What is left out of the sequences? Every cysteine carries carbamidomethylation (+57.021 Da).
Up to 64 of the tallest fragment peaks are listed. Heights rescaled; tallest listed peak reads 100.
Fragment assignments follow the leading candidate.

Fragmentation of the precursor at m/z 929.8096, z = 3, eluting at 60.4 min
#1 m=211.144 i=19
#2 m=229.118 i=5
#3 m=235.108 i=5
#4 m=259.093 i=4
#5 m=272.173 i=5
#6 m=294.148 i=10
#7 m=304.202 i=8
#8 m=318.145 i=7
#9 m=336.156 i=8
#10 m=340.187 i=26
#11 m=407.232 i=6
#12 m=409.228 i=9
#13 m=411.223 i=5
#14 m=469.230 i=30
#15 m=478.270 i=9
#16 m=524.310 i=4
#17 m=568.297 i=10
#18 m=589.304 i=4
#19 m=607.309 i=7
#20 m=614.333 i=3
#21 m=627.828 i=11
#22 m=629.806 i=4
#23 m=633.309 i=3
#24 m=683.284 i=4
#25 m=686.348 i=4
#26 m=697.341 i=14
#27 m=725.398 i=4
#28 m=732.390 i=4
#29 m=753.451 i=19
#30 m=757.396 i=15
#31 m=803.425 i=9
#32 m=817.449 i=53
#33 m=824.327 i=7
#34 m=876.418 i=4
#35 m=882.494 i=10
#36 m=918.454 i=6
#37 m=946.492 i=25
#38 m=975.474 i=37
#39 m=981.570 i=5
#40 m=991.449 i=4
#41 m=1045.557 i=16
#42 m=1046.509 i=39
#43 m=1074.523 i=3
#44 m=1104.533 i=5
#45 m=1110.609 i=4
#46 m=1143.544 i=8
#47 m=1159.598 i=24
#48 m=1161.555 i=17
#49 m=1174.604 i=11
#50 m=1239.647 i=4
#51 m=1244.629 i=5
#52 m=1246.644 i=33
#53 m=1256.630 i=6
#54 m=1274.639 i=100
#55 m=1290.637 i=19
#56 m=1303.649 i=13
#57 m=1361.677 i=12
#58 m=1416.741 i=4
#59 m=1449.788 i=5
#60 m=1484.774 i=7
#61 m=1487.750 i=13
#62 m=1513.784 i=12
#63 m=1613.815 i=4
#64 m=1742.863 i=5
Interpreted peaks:
294.148,y2 +M[Oxidation]K
407.232,y3 +I
478.270,y4 +A
607.309,y5 +E
817.449,y7 +PI
409.228,y7(2+)
946.492,y8 +E
1045.557,y9 +V
1174.604,y10 +E
1303.649,y11 +E
1416.741,y12 +L
1513.784,y13 +P
757.396,y13(2+)
1074.523,b9
1161.555,b10 +S
1274.639,b11 +I
686.348,b12(2+) +P
1484.774,b13 +L
1613.815,b14 +E
1742.863,b15 +E
589.304,y5-H2O
753.451,y7-CH4SO
882.494,y8-CH4SO
1110.609,y10-CH4SO
1239.647,y11-CH4SO
1449.788,y13-CH4SO
725.398,y13-CH4SO(2+)
1143.544,b10-H2O
1256.630,b11-H2O
1246.644,a11
211.144,int. IP
229.118,int. LD
259.093,int. EE
340.187,int. PLE
411.223,int. PIEA
469.230,int. PLEE
524.310,int. PIEAI
568.297,int. PLEEV
697.341,int. PLEEVE
Best candidate: GLLDFQDRESIPLEEVEPIEAIM[Oxidation]K [99%]
Formula: C123H199N29O42S | Calculated monoisotopic mass: 2786.4048 Da | Error: +0.8 ppm | From protein: Ferredoxin-dependent glutamate synthase 1 (gltB, P55037) | Organism: Synechocystis sp. | Precursor neutral mass: 2786.407 Da | Order not shown by the fragments: G1-E9, P18-I19, M23-K24

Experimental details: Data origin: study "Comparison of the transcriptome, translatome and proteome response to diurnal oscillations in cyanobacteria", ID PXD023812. Sample: Synechocystis sp. PCC 6803 substr. GT-I. Sample conditions: strain: PCC 6803 substrain GT-I; material: cells; medium: BG-11; setting: turbidostat photobioreactor, artificial day-night light regime, 7% CO2. Proteins were subjected to digestion with trypsin. Setup: Q Exactive HF, HCD.